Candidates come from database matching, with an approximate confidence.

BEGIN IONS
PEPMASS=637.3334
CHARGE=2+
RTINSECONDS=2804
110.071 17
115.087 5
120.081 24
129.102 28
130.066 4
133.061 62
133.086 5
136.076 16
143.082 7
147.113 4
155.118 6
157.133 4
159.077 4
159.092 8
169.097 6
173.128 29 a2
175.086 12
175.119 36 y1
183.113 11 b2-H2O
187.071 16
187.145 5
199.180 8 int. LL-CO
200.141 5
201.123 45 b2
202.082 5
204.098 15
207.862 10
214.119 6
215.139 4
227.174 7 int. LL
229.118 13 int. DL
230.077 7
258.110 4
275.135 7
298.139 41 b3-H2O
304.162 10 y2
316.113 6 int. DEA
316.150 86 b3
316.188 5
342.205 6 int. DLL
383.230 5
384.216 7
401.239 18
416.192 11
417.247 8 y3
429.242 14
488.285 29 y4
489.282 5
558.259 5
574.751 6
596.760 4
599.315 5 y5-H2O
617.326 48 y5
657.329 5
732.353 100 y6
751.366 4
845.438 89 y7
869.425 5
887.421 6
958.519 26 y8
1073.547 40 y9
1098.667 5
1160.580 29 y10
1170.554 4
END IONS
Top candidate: LSDLLDEAIER [99%]
Molecular formula: C54H92N14O21; Error: -3.1 ppm; Backbone bonds with an ion: 10 of 10; Stretches of unproven order: none

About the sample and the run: Enzyme: trypsin. Instrument: Q Exactive, HCD.